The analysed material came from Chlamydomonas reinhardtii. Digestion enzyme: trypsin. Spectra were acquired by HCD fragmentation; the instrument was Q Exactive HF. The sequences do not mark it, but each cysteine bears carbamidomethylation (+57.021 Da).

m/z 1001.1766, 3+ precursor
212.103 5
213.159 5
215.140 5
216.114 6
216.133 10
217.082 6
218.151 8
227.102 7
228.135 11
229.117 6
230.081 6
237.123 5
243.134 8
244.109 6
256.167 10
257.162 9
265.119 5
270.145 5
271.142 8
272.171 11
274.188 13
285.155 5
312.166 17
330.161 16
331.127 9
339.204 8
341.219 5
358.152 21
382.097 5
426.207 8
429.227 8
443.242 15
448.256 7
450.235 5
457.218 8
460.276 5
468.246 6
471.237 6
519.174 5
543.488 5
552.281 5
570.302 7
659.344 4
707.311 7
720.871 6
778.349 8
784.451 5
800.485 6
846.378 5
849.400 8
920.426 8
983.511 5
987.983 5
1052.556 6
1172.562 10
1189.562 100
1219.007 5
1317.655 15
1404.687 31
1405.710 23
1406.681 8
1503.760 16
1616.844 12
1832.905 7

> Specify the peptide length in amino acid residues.
It has 30 residues.

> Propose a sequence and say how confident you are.
LGGGWVESLGVNSELVSKPATAAASGCEVR (confident)

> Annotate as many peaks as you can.
274.188: y2, 707.311: y6, 778.349: y7, 849.400: y8, 920.426: y9, 1189.562: y12, 1317.655: y13, 1404.687: y14, 1503.760: y15, 1616.844: y16, 1832.905: y18, 228.135: b3, 285.155: b4, 471.237: b5, 570.302: b6, 257.162: y2-NH3, 443.242: a5, 213.159: int LV, 215.140: int EL-CO, 216.114: int GW-CO, 216.133: int SK, 217.082: int ES, 229.117: int VE, 243.134: int EL, 244.109: int GW, 270.145: int PAT, 271.142: int GVN, 331.127: int NSE, 358.152: int GGGW

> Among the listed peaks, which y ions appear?
y2, y6, y7, y8, y9, y12, y13, y14, y15, y16 and y18.

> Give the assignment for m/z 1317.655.
The peak at m/z 1317.655 belongs to y13, i.e. the last 13 residues (KPATAAASGCEVR), charge 1+.